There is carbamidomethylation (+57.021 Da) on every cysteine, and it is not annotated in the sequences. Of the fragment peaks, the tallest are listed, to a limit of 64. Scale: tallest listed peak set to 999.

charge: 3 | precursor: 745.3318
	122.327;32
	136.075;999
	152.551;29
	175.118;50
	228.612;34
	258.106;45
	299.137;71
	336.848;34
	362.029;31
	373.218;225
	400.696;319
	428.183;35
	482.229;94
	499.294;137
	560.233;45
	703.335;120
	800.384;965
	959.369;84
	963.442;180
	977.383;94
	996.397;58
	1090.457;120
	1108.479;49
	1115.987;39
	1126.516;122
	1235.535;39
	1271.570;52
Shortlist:
1. AGESSGASSSSSIYYPSQDPTR: very likely
Matched intensity: 84%; Backbone bonds with an ion: 8 of 21; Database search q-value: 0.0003; Protein match: Pre-mRNA-splicing factor RBM22 (rbm-22, Q22412); Residues: 378-399; Taxon: Caenorhabditis elegans; Stretches of unproven order: A1-E3, S4-A7, S8-I13, S17-D19, P20-T21
Explained peaks:
  136.08 Y immonium
  175.12 y1
  258.11 b3
  373.22 y3
  400.70 y7++
  482.23 y8++
  560.23 b7
  703.34 y6
  800.38 y7
  963.44 y8
  977.38 b12-H2O
  1090.46 b13-H2O
  1108.48 b13
  1126.52 y9

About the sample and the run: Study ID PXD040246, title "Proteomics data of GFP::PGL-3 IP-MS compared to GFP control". Derived from Caenorhabditis elegans. Sample details: material: embryos; treatment: heat stress (26 °C); extract: GFP-Trap immunoprecipitation. The enzyme used for digestion was trypsin. Note that the data were acquired on Orbitrap Exploris 480 with HCD fragmentation.